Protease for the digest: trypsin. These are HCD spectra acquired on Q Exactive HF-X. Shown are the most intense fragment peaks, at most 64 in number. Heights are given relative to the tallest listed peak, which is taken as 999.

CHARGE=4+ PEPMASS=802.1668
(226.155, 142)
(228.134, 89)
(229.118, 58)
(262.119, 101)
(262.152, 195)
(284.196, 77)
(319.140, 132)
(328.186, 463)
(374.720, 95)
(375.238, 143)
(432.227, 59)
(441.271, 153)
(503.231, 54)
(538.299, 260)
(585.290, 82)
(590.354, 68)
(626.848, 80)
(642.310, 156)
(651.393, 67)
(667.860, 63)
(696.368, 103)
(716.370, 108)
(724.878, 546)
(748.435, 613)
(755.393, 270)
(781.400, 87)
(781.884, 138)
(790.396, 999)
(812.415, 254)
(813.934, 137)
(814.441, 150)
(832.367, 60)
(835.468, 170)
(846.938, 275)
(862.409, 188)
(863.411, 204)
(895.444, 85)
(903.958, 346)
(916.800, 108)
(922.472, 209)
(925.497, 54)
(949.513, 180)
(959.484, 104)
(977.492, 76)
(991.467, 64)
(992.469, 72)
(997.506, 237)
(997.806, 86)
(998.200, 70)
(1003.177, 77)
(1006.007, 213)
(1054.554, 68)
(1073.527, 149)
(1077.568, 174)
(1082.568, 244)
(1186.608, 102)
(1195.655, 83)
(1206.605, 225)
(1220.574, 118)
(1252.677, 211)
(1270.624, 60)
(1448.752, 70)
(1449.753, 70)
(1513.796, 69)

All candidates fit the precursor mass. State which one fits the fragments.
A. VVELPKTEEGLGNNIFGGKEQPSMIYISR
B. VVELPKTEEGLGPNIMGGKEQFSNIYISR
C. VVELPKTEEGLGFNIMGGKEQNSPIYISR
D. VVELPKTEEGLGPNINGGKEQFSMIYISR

Choose C, VVELPKTEEGLGFNIMGGKEQNSPIYISR. b and y ions matched in the spectrum: 15 for A, 15 for B, 29 for C and 15 for D.

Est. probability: 0.99
Ions assigned: 790.40 (y14^2+), 748.44 (y6), 724.88 (y13^2+), 328.19 (b3), 903.96 (y16^2+), 846.94 (y15^2+), 538.30 (y4), 1082.57 (b10), 997.51 (y18-NH3^2+), 1206.61 (y10), 1006.01 (y18^2+), 1252.68 (b12), 922.47 (y25^3+), 262.15 (y2), 949.51 (y8), 1077.57 (y9), 835.47 (y7), 642.31 (int PKTEEG), 441.27 (b4), 814.44 (b15^2+ isotope), 375.24 (y3), 226.16 (int PK), 781.88 (y14-NH3^2+), 813.93 (b15^2+), 319.14 (int GFN), 716.37 (y13-NH3^2+), 696.37 (y12^2+), 262.12 (int FN), 374.72 (y6^2+), 228.13 (int NI), 781.40 (y14-H2O^2+), 895.44 (y16-NH3^2+), 1195.66 (b11), 585.29 (int PKTEE), 626.85 (b12^2+), 1003.18 (y27^3+), 977.49 (y17^2+), 1449.75 (y13 isotope), 1448.75 (y13), 1513.80 (b14), 667.86 (y11^2+), 1270.62 (y23^2+), 432.23 (int LGFN), 229.12 (int VE)